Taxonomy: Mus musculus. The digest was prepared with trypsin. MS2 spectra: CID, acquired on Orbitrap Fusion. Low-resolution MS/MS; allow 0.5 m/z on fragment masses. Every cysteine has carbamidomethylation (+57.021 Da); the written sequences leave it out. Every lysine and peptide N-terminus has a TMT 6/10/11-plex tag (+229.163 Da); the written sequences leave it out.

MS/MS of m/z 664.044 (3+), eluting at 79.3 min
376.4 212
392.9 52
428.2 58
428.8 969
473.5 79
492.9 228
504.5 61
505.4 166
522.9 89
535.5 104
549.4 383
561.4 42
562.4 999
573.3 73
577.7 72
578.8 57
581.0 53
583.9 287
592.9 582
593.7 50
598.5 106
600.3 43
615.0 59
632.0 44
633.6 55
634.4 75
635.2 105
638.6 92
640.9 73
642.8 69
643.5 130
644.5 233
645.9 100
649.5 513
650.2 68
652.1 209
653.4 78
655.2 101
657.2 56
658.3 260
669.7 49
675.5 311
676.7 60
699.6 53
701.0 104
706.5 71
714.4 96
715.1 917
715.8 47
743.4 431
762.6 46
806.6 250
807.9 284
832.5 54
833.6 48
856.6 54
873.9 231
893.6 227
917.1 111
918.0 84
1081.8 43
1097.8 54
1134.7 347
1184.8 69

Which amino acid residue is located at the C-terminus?
Lysine, written K.

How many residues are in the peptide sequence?
The peptide is 14 residues long.

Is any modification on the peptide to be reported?
No modification to report.

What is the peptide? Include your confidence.
#1 RGLNADQLSMLGEK (99%)

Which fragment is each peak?
562.4 [y3] | 428.8 [b6^2] | 715.1 [b11^2] | 592.9 [b9^2] | 649.5 [b10-H2O^2] | 743.4 [b12^2] | 549.4 [b8^2] | 1134.7 [y8] | 675.5 [y4] | 583.9 [b9-H2O^2] | 807.9 [b13^2] | 806.6 [y5] | 492.9 [b7^2] | 893.6 [y6] | 376.4 [y1] | 652.1 [y10-H2O^2] | 505.4 [y2] | 1184.8 [b9] | 676.7 [y4+i] | 856.6 [b6] | 1097.8 [b8]